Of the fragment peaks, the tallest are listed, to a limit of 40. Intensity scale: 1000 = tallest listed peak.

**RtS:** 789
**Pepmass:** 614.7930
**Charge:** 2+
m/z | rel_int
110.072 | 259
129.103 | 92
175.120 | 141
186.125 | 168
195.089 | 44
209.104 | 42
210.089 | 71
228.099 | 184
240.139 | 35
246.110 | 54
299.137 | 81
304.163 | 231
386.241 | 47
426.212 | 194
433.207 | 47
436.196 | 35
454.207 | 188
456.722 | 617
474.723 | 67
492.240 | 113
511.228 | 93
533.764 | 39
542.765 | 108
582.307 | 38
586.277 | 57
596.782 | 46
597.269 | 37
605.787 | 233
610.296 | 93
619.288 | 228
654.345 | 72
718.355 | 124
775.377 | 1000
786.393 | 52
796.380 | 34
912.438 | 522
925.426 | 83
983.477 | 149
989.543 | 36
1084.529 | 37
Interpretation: GSTAHGVWEER
Confidence in the match: 99%
PTMs: none
Chemical formula: C52H77N17O18
Precursor mass error: +6.7 ppm
Intensity explained: 87%
Backbone bonds with an ion: 10 of 10
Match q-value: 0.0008
Protein match: Methylene-tetrahydrofolate reductase C terminal (SAMN02745219_00965, A0A1M6DLW0)
Protein positions: 121-131
Neutral mass: 1227.571 Da
Residues the ladder does not order: none
Assigned peaks: 110.072 -> Imm-H, 175.120 -> y1, 195.089 -> int HG, 209.104 -> int AH, 228.099 -> b3-H2O, 246.110 -> b3, 299.137 -> b4-H2O, 304.163 -> y2, 426.212 -> a5, 433.207 -> y3, 436.196 -> b5-H2O, 454.207 -> b5, 456.722 -> y7²⁺, 492.240 -> y8²⁺, 511.228 -> b6, 533.764 -> y9-H2O²⁺, 542.765 -> y9²⁺, 582.307 -> a7, 586.277 -> y10²⁺, 605.787 -> p-H2O²⁺, 610.296 -> b7, 619.288 -> y4, 718.355 -> y5, 775.377 -> y6, 796.380 -> b8, 912.438 -> y7, 925.426 -> b9, 983.477 -> y8, 1084.529 -> y9

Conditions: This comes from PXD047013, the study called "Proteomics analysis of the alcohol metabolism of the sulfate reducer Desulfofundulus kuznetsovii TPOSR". The sample derives from Desulfofundulus sp. TPOSR. Conditions of this sample: strain: TPOSR (DSM 110707); genome: GCF_011393055.1; material: cells; treatment: methanol (20 mM) as electron donor; time: mid-exponential phase. The digesting enzyme was trypsin. The instrument was Orbitrap Exploris 480, and the fragmentation method was HCD.